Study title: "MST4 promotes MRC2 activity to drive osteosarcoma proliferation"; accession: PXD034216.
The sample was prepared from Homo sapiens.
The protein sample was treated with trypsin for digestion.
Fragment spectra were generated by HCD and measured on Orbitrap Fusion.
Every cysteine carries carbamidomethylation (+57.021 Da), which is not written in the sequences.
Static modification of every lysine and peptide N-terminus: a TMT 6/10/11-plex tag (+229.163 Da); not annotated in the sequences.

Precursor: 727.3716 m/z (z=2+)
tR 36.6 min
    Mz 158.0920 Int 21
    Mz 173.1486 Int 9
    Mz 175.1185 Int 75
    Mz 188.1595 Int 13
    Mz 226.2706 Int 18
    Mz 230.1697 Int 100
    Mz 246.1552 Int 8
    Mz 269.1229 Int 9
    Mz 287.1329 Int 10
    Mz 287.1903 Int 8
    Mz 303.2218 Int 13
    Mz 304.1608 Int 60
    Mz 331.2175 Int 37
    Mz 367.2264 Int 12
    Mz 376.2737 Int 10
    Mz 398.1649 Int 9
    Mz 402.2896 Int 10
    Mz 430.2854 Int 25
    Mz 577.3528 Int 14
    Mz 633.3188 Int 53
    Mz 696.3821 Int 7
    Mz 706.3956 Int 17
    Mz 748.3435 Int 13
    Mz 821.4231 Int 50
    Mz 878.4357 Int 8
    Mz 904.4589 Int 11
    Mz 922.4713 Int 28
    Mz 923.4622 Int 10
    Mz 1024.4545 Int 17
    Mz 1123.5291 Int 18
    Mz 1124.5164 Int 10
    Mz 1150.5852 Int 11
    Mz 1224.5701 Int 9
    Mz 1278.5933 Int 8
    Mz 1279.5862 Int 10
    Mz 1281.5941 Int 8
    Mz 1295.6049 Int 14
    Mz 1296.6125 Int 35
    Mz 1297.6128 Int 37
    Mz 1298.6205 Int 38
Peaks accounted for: 175.12 y1 | 304.16 y2 | 633.32 y5 | 748.34 y6 | 1024.45 y8 | 1123.53 y9 | 331.22 b1 | 430.29 b2 | 577.35 b3 | 706.40 b4 | 821.42 b5 | 922.47 b6 | 1150.59 b8 | 158.09 y1-NH3 | 287.13 y2-NH3 | 904.46 b6-H2O | 303.22 a1 | 402.29 a2 | 230.17 intact tag
Leading candidate: TVFEDTVEER
ID confidence: 99%
Other contenders: nothing close
Molecular formula: C60[13C]4H101N14[15N]O23; Monoisotopic mass: 1452.7299 Da; Bonds covered: 8 of 9; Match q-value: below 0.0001; Organism: Homo sapiens; Measured neutral mass: 1452.729 Da